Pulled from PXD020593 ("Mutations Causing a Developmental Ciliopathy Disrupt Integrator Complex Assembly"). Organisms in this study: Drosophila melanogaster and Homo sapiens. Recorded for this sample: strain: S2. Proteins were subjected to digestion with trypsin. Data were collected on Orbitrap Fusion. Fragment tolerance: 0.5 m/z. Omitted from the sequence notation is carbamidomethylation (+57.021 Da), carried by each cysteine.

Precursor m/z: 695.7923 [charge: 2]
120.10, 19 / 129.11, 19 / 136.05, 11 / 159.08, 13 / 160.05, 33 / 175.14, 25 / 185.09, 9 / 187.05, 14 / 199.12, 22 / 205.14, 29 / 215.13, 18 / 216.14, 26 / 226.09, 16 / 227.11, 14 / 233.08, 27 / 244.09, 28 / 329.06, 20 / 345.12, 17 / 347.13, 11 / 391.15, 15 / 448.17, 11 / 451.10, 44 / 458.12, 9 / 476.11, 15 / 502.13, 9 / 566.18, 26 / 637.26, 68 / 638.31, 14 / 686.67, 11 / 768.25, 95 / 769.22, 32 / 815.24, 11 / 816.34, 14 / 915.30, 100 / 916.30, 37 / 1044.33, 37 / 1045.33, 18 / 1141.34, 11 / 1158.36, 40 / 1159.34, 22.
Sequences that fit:
1) MTNEFMADFER (0.99)
PTMs: none
Mass error: +0.5 ppm
Explained intensity: 73%
Bond coverage: 8 of 10
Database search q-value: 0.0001
Protein match: RE23139p1 (CG32920, Q9VEC8)
Location: 97-107
Species: Drosophila melanogaster
Matched peaks:
120.10, 19 <Imm-F> / 129.11, 19 <unassigned> / 136.05, 11 <unassigned> / 159.08, 13 <unassigned> / 160.05, 33 <unassigned> / 175.14, 25 <y1> / 185.09, 9 <unassigned> / 187.05, 14 <unassigned> / 199.12, 22 <unassigned> / 205.14, 29 <a2> / 215.13, 18 <b2-H2O> / 216.14, 26 <unassigned> / 226.09, 16 <unassigned> / 227.11, 14 <unassigned> / 233.08, 27 <b2> / 244.09, 28 <unassigned> / 329.06, 20 <b3-H2O> / 345.12, 17 <unassigned> / 347.13, 11 <b3> / 391.15, 15 <unassigned> / 448.17, 11 <a4> / 451.10, 44 <y3> / 458.12, 9 <b4-H2O> / 476.11, 15 <b4> / 502.13, 9 <unassigned> / 566.18, 26 <y4> / 637.26, 68 <y5> / 638.31, 14 <y5 M+1> / 686.67, 11 <p-H2O++> / 768.25, 95 <y6> / 769.22, 32 <y6 M+1> / 815.24, 11 <unassigned> / 816.34, 14 <unassigned> / 915.30, 100 <y7> / 916.30, 37 <y7 M+1> / 1044.33, 37 <y8> / 1045.33, 18 <y8 M+1> / 1141.34, 11 <y9-NH3> / 1158.36, 40 <y9> / 1159.34, 22 <y9 M+1>.